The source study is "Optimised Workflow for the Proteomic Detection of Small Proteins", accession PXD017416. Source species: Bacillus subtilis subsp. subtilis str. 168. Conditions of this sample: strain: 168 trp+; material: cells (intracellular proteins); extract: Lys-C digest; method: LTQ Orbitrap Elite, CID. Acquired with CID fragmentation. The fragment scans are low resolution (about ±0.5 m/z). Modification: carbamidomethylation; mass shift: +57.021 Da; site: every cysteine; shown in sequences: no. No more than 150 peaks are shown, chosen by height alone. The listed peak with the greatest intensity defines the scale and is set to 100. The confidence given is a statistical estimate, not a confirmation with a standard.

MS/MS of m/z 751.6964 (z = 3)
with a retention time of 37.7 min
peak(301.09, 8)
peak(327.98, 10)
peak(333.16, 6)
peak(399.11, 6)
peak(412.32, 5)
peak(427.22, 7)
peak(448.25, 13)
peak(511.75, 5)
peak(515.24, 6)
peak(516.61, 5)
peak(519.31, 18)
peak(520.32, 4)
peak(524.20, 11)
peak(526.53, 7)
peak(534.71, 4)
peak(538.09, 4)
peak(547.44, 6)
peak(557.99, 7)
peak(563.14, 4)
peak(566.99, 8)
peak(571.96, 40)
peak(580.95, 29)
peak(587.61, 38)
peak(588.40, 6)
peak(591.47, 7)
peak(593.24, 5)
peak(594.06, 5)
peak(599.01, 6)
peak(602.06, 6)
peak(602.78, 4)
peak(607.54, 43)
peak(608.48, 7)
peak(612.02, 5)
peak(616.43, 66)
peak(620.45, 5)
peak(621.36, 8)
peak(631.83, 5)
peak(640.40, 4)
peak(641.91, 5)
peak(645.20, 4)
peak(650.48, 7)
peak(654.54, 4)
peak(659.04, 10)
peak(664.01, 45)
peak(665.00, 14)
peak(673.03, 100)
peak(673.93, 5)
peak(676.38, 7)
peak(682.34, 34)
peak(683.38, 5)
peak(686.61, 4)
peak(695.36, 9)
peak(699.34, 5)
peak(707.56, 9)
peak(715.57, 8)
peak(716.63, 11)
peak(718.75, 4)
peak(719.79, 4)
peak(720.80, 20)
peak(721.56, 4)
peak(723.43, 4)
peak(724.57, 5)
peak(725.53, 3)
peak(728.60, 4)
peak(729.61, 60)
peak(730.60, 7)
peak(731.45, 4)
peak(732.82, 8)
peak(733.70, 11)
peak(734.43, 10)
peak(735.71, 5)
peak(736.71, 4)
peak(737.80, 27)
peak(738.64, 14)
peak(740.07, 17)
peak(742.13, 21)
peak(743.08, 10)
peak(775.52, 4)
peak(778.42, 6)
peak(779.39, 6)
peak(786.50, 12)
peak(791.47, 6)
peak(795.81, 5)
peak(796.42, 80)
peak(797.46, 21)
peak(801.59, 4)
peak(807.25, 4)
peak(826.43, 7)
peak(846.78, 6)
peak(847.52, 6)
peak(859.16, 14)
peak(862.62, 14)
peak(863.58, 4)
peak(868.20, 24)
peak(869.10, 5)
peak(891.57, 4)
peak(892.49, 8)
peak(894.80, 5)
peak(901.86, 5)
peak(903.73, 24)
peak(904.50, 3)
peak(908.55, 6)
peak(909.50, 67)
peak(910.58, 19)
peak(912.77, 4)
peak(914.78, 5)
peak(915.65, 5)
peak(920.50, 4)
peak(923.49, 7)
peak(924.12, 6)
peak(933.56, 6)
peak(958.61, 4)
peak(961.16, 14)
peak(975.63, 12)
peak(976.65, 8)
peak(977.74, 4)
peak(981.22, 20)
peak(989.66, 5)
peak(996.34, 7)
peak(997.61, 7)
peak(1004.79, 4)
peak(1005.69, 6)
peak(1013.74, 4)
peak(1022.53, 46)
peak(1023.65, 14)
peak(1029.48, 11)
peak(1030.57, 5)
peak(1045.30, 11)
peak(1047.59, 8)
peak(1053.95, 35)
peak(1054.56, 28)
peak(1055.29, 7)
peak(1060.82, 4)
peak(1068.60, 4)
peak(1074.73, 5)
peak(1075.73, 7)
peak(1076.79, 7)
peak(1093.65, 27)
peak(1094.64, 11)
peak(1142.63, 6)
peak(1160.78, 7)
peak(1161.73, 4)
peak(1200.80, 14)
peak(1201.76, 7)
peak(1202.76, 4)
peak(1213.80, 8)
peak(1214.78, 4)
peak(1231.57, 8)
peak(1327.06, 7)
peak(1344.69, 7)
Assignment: EYDPNRSANIALINYADGEK (confidence 99%)
Intensity explained: 55% | Cleavages seen: 13 of 19 | Termini: one end was not made by the enzyme | Residues the ladder does not order: E1-Y2, D3-R6, S7-A8, G18-E19
Ion assignments: 333.16 -> y_3 | 448.25 -> y_4 | 519.31 -> y_5 | 682.34 -> y_6 | 796.42 -> y_7 | 909.50 -> y_8 | 1022.53 -> y_9 | 1093.65 -> y_10 | 740.07 -> y_14 2+ | 981.22 -> y_18 2+ | 933.56 -> b_8 | 1047.59 -> b_9 | 524.20 -> b_9 2+ | 580.95 -> b_10 2+ | 1231.57 -> b_11 | 616.43 -> b_11 2+ | 1344.69 -> b_12 | 673.03 -> b_12 2+ | 729.61 -> b_13 2+ | 786.50 -> b_14 2+ | 868.20 -> b_15 2+ | 903.73 -> b_16 2+ | 961.16 -> b_17 2+ | 1053.95 -> b_19 2+ | 892.49 -> y_8-NH3 | 1029.48 -> b_9-H2O | 571.96 -> b_10-H2O 2+ | 607.54 -> b_11-H2O 2+ | 664.01 -> b_12-H2O 2+ | 859.16 -> b_15-H2O 2+ | 520.32 -> y_5 iso1 | 683.38 -> y_6 iso1 | 797.46 -> y_7 iso1 | 910.58 -> y_8 iso1 | 1023.65 -> y_9 iso1 | 1094.64 -> y_10 iso1